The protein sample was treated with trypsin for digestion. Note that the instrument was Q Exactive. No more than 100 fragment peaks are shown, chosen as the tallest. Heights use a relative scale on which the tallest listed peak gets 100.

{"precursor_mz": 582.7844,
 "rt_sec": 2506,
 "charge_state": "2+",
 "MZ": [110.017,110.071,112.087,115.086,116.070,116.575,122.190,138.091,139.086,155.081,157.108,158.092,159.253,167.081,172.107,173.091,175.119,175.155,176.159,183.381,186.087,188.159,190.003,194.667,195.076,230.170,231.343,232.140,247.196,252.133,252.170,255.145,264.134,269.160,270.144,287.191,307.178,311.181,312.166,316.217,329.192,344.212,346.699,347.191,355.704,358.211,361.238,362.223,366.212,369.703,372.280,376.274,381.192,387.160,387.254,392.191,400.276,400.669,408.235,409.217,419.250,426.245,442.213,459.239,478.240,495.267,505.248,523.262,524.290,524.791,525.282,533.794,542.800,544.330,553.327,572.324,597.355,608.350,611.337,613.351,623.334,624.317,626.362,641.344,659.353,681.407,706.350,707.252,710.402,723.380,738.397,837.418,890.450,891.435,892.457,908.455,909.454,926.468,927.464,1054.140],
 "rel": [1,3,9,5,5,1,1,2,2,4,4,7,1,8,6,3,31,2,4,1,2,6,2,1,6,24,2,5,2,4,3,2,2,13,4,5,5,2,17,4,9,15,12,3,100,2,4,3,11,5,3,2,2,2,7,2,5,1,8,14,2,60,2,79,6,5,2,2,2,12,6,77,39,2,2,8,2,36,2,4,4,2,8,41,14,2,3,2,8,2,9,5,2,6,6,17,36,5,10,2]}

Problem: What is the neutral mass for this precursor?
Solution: Multiplying (m/z − 1.00728) by 2 gives a neutral mass of 1163.554 Da.

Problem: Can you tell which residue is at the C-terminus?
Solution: Arginine (R)

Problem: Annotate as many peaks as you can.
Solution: 175.119 -> y1 +R | 232.140 -> y2 +G | 329.192 -> y3 +P | 426.245 -> y4 +P | 344.212 -> b1 +(tmt)-N | 459.239 -> b2 +D | 572.324 -> b3 +I | 157.108 -> y1-H2O | 158.092 -> y1-NH3 | 311.181 -> y3-H2O | 312.166 -> y3-NH3 | 408.235 -> y4-H2O | 409.217 -> y4-NH3 | 495.267 -> y5-H3PO4 | 608.350 -> y6-H3PO4 | 723.380 -> y7-H3PO4 | 442.213 -> b2-NH3 | 641.344 -> b4-H3PO4 | 738.397 -> b5-H3PO4 | 316.217 -> a1 | 544.330 -> a3 | 533.794 -> p-H3PO4^2+ | 155.081 -> int(PG) | 252.133 -> int(PPG) | 112.087 -> Imm-R-NH3 | 230.170 -> cleaved tag

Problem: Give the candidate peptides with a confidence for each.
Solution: (tmt)-NDIS(ph)PPGR
Assignment confidence: secure
Alternatives: -

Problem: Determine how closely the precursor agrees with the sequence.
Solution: The calculated m/z comes out at 582.7842, for an error of +0.3 ppm.

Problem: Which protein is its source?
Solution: DNA excision repair protein ERCC-6-like (ERCC6L, Q2NKX8), residues 1066 to 1073.

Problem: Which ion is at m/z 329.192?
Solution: Identity of m/z 329.192: y3 - the last 3 residues (PGR), charge 1+.